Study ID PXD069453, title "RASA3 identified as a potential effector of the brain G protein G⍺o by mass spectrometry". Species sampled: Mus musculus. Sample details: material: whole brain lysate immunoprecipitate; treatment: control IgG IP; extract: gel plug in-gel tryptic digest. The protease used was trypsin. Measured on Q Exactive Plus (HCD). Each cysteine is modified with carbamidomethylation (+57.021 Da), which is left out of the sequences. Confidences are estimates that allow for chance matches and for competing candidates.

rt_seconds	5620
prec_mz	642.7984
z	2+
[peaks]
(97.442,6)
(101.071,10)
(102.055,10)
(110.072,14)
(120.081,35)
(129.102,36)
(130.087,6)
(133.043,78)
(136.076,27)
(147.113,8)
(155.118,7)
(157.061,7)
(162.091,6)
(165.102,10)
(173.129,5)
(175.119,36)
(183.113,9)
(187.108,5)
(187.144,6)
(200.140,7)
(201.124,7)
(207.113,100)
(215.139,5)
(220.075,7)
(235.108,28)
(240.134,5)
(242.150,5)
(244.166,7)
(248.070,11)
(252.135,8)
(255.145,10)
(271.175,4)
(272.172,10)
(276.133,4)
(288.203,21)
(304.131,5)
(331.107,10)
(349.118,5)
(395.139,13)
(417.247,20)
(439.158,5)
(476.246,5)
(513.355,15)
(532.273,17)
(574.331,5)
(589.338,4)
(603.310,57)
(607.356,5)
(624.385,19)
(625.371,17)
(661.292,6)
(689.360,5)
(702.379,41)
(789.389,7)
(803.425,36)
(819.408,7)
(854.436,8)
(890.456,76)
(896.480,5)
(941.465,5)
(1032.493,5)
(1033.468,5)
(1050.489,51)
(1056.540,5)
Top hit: SFCSTVADEIR
Confidence in the match: firm
PTMs: only the fixed ones
Mass error: +0.5 ppm
Intensity explained: 67%
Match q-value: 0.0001
Stretches of unproven order: S1-F2
Interpreted peaks: 207.113 a2 | 133.043 imm. C(cam) | 890.456 y8 | 603.310 y5 | 1050.489 y9 | 702.379 y6 | 175.119 y1 | 803.425 y7 | 120.081 imm. F | 235.108 b2 | 288.203 y2 | 417.247 y3 | 532.273 y4 | 395.139 b3 | 248.070 int CS | 331.107 int CST-H2O | 102.055 imm. E | 183.113 int TV-H2O | 220.075 int CS-CO | 201.124 int TV | 173.129 int TV-CO | 349.118 int CST | 1033.468 y9-NH3 | 271.175 y2-NH3